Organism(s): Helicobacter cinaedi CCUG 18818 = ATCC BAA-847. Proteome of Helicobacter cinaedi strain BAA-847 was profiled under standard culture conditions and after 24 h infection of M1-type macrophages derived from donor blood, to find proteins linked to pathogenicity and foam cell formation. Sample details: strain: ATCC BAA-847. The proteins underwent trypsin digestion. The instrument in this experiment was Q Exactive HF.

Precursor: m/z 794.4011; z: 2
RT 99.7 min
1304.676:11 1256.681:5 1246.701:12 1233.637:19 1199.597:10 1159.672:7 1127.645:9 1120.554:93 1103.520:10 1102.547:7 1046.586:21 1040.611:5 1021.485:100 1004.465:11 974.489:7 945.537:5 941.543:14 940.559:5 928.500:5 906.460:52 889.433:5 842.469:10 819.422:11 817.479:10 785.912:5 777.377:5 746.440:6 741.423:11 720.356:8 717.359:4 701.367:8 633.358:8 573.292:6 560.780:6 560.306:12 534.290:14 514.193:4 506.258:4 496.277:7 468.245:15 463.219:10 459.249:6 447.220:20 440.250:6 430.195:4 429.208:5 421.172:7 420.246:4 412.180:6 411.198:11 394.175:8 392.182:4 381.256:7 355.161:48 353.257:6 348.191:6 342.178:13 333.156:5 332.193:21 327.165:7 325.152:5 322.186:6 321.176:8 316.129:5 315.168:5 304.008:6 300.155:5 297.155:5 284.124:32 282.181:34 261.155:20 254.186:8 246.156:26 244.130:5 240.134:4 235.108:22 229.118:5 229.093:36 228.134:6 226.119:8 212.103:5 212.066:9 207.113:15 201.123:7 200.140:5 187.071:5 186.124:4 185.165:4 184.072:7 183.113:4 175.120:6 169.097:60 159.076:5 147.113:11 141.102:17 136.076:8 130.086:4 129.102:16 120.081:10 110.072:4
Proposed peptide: DAPAIVN[Deamidated]SVFNHFR
Certainty: 99%
Modified residues: deamidation on N7 | Elemental formula: C72H106N20O21 | Calculated monoisotopic mass: 1586.7841 Da | Intensity explained: 44% | Backbone bonds with an ion: 12 of 13 | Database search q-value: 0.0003 | Observed mass: 1586.788 Da
Annotation: 175.120 y1; 322.186 y2; 459.249 y3; 573.292 y4; 720.356 y5; 819.422 y6; 906.460 y7; 1021.485 y8; 1120.554 y9; 560.780 y9++; 1233.637 y10; 1304.676 y11; 701.367 y12++; 187.071 b2; 284.124 b3; 355.161 b4; 468.245 b5; 889.433 y7-NH3; 1004.465 y8-NH3; 1102.547 y9-H2O; 1103.520 y9-NH3; 159.076 a2; 327.165 a4; 440.250 a5; 240.134 internal APA; 282.181 internal PAI; 496.277 internal PAIVN[Deamidated]; 110.072 imm(H); 120.081 imm(F)